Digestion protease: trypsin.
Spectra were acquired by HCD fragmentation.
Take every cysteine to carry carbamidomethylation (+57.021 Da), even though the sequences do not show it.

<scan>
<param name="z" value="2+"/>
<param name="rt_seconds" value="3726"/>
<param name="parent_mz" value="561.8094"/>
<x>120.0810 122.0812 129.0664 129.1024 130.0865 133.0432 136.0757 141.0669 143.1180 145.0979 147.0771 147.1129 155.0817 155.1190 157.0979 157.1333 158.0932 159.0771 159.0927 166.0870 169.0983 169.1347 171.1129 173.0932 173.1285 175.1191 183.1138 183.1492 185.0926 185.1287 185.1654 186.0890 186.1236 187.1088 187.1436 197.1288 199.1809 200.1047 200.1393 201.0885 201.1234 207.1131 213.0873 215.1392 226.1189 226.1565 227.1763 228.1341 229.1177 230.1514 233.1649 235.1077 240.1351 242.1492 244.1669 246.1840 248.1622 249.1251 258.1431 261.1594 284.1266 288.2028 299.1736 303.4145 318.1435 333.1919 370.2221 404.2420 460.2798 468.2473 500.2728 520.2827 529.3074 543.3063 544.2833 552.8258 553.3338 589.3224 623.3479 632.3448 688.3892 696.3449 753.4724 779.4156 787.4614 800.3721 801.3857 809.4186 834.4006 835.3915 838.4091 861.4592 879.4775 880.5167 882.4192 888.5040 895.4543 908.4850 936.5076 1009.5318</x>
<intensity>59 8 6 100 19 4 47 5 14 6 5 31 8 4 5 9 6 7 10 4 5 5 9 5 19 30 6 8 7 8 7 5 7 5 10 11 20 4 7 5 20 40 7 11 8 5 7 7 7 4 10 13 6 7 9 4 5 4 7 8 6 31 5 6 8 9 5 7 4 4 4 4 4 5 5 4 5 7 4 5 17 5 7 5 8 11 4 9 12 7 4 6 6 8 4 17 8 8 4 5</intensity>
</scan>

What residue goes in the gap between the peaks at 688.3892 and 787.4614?
Observed difference: 99.0722. Matching residue: valine (V). Residue mass: 99.0684.

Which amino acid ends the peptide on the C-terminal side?
Lysine, symbol K.

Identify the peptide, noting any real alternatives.
SFTVVEAIEK
Confidence in the match: 0.99

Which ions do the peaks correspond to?
mz,ion
129.1024,y(1)-H2O+
120.0810,imm F
207.1131,a(2)+
147.1129,y(1)+
130.0865,y(1)-NH3+
888.5040,y(8)+
688.3892,y(6)+
235.1077,b(2)+
787.4614,y(7)+
318.1435,b(3)-H2O+
589.3224,y(5)+
258.1431,y(2)-H2O+
460.2798,y(4)+

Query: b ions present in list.
b2.

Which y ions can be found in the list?
y1, y4, y5, y6, y7 and y8.

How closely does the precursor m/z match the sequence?
The calculated m/z is 561.8057, so the error is +6.6 ppm.